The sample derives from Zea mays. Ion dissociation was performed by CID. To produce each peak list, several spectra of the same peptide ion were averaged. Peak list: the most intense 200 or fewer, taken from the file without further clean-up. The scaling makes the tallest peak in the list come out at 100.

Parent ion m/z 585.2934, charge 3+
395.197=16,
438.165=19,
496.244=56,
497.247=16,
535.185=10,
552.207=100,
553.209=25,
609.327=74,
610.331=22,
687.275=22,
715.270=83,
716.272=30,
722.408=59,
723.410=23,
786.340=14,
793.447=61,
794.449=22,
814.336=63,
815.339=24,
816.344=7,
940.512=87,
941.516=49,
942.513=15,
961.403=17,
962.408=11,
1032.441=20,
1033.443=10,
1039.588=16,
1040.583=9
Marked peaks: 395.197: y(3)+, 438.165: b(4)+, 496.244: y(4)+, 497.247: y(4)+ isotope, 535.185: b(5)-NH3+, 552.207: b(5)+, 553.209: b(5)+ isotope, 609.327: y(5)+, 610.331: y(5)+ isotope, 687.275: a(6)+, 715.270: b(6)+, 716.272: b(6)+ isotope, 722.408: y(6)+, 723.410: y(6)+ isotope, 786.340: a(7)+, 793.447: y(7)+, 794.449: y(7)+ isotope, 814.336: b(7)+, 815.339: b(7)+ isotope, 816.344: b(7)+ 2nd isotope, 940.512: y(8)+, 941.516: y(8)+ isotope, 942.513: y(8)+ 2nd isotope, 961.403: b(8)+, 962.408: b(8)+ isotope, 1032.441: b(9)+, 1033.443: b(9)+ isotope, 1039.588: y(9)+, 1040.583: y(9)+ isotope
Top candidate: HN[Deamidated]GQNYVFALLTGYR 95%
Modifications: deamidation on N2 | Theoretical neutral mass: 1752.8584 Da | Bond coverage: 9 of 14